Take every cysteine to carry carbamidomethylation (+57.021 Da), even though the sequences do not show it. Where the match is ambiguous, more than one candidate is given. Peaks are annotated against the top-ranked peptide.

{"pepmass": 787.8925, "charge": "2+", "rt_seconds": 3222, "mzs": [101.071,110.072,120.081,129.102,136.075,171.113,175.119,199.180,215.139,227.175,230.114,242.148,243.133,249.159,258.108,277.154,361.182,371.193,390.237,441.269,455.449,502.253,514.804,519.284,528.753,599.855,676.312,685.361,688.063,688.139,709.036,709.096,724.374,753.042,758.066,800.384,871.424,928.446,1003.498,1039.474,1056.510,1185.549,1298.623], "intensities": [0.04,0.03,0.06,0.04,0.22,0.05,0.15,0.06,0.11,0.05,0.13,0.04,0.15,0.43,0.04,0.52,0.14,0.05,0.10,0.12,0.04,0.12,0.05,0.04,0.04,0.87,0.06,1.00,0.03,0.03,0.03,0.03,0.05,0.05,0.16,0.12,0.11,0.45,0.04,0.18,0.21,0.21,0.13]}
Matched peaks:
| m/z | ion |
|---|---|
| 175.119 | y_1 +R |
| 361.182 | y_3 +AD |
| 685.361 | y_6 +PNI |
| 800.384 | y_7 +D |
| 871.424 | y_8 +A |
| 928.446 | y_9 +G |
| 1056.510 | y_10 +Q |
| 528.753 | y_10(2+) |
| 1185.549 | y_11 +E |
| 1298.623 | y_12 +L |
| 277.154 | b_2 +YL |
| 390.237 | b_3 +L |
| 519.284 | b_4 +E |
| 1039.474 | y_10-NH3 |
| 249.159 | a_2 |
| 199.180 | int. LL-CO |
| 215.139 | int. LE-CO |
| 227.175 | int. LL |
| 230.114 | int. EQ-CO |
| 243.133 | int. LE |
| 258.108 | int. EQ |
| 371.193 | int. LEQ |
| 101.071 | Q immonium |
| 136.075 | Y immonium |
Best candidate: YLLEQGADPNIADR
Reliability: almost certain
Other candidates: none
Elemental formula: C68H107N19O24 | Monoisotopic mass: 1573.7736 Da | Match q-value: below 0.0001 | Neutral mass: 1573.770 Da

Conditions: This sample is of Mus musculus origin. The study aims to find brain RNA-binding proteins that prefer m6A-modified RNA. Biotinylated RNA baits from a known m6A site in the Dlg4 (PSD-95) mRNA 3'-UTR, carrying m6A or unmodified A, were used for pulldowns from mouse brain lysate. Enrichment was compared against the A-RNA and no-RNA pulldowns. Conditions of this sample: material: brain lysate; extract: RNA pulldown eluate (biotin elution). Proteolytic enzyme: trypsin. For these measurements the instrument was Q Exactive HF.